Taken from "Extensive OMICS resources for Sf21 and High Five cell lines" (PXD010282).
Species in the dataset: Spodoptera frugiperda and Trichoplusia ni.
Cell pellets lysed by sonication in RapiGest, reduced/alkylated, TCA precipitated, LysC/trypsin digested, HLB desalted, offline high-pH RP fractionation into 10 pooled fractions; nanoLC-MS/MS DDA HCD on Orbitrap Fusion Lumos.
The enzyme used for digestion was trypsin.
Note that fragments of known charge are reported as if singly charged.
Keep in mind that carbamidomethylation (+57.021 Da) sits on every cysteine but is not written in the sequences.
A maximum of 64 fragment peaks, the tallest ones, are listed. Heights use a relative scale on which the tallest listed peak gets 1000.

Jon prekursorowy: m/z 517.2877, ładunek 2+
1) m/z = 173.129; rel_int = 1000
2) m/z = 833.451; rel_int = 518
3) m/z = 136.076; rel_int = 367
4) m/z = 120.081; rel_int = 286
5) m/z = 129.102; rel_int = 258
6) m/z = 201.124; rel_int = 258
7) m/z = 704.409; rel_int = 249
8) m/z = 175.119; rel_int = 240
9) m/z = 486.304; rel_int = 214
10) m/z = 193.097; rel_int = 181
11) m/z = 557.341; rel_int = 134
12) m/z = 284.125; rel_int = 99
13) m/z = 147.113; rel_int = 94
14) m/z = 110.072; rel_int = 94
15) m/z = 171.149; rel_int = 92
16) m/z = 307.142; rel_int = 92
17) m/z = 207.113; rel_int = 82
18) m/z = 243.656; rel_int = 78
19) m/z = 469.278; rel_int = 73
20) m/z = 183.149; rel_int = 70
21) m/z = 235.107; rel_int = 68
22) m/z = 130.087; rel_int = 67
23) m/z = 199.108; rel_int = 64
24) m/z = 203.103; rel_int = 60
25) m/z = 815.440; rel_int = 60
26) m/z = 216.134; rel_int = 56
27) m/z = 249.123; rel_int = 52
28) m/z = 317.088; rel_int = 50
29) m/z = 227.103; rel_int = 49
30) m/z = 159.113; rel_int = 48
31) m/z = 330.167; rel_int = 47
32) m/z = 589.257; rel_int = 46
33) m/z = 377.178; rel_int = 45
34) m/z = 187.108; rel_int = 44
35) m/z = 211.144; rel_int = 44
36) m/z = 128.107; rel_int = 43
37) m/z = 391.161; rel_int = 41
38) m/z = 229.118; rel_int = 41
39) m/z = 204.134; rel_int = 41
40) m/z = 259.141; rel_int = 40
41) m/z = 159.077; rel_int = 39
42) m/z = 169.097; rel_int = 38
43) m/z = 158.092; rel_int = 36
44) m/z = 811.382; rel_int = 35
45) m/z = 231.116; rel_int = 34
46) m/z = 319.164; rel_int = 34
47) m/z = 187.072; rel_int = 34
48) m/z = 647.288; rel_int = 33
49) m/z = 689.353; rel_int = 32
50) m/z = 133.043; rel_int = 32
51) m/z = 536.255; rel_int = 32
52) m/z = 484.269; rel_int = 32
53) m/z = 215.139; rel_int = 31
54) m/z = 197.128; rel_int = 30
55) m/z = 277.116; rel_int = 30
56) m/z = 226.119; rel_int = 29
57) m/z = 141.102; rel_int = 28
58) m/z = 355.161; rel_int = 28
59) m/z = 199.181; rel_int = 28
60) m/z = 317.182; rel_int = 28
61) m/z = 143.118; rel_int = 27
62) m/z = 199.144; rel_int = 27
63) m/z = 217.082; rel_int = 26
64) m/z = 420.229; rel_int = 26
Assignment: TVEFAPITR (confidence 99%)
Modified residues: none; Formula: C47H76N12O14; Theoretical neutral mass: 1032.5604 Da; Precursor mass error: +0.4 ppm; Share of listed intensity explained: 58%; Backbone bonds with an ion: 5 of 8; Neutral mass: 1032.561 Da
Fragment ions: 175.119 -> y1; 486.304 -> y4; 243.656 -> y4 2+; 557.341 -> y5; 704.409 -> y6; 833.451 -> y7; 201.124 -> b2; 330.167 -> b3; 158.092 -> y1-NH3; 259.141 -> y2-NH3; 469.278 -> y4-NH3; 815.440 -> y7-H2O; 173.129 -> a2; 141.102 -> internal AP-CO; 169.097 -> internal AP; 183.149 -> internal PI-CO; 197.128 -> internal IT-H2O; 211.144 -> internal PI; 215.139 -> internal IT; 229.118 -> internal VE; 249.123 -> internal EF-CO; 277.116 -> internal EF; 120.081 -> imm(F)